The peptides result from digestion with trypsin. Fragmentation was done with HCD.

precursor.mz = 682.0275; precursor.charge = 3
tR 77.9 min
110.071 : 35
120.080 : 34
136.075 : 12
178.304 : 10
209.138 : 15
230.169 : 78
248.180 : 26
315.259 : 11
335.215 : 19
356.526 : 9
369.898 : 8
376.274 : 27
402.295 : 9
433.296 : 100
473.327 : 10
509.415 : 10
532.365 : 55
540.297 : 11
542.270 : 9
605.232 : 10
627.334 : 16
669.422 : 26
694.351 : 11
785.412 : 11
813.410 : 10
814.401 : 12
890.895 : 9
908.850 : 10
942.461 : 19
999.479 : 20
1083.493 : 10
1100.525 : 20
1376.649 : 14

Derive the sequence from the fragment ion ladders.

The precursor appears at m/z 682.0275 with charge 3+; its neutral mass is 2043.061 Da.

y series read C-terminus first; origin at water plus a proton (19.018):
y1 376.274: +357.256 = K(+229.16)
y2 433.296: +57.022 = G
y3 532.365: +99.069 = V
y4 669.422: +137.057 = H
End of the y ladder to MH+: 1374.65 = an open gap

b fragments, read from the N-terminus, starting with one proton (1.007):
b2 540.297: +539.290 = perhaps F + Y, after taking off the terminal +229.16 (order unknown)
b3 627.334: +87.037 = S
b4 813.410: +186.076 = W
b5 942.461: +129.051 = E
b6 999.479: +57.018 = G
b7 1100.525: +101.046 = T

b 1100.525 plus y 669.422 differs from the neutral mass plus two protons by 275.13 = perhaps F + Q (order unknown)

Reading, N- to C-terminus: [539.290]SWEGT[275.13]HVGK[+229.1629] (unresolved stretches are given as masses).

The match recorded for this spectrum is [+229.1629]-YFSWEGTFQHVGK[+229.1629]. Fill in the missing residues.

The gap of 539.290 is [+229.1629]-YF, calculated 539.295.
The gap of 275.13 is FQ, calculated 275.127.
Calculated mass 2043.062 Da; observed 2043.061 Da.

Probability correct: 0.99
Peak assignments: immonium H = 110.071; immonium F = 120.080; immonium Y = 136.075; tag ion = 230.169; y(4)++ = 335.215; y(1) = 376.274; y(2) = 433.296; y(3) = 532.365; b(2) = 540.297; b(3) = 627.334; y(4) = 669.422; a(4) = 785.412; b(4) = 813.410; b(5) = 942.461; b(6) = 999.479; b(7) = 1100.525